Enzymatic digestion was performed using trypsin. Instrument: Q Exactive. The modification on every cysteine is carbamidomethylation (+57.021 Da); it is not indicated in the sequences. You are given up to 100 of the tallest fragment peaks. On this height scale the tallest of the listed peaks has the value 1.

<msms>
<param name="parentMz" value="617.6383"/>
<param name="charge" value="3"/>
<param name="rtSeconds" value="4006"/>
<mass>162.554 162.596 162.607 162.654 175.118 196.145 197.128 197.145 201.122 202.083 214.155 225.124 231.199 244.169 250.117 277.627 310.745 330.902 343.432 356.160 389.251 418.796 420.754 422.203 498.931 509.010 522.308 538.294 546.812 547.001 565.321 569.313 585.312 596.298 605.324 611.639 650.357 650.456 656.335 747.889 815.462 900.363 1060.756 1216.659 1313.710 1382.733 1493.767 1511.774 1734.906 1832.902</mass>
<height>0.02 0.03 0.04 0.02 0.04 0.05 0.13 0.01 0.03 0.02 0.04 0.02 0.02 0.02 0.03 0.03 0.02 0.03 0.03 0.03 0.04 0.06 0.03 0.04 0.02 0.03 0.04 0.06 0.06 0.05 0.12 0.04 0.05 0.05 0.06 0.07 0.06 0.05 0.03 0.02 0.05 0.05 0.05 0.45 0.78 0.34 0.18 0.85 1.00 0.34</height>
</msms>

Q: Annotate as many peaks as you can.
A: y1 = 175.118, y3 = 389.251, y5 = 605.324, y7 = 815.462, y10++ = 565.321, y11 = 1216.659, y12 = 1313.710, y13-H3PO4 = 1382.733, y14-H3PO4 = 1511.774, b2-NH3 = 225.124, a2 = 214.155, prec-H2O+++ = 611.639

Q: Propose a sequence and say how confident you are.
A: QLES[Phospho]PSSARPLTDTLR (98%)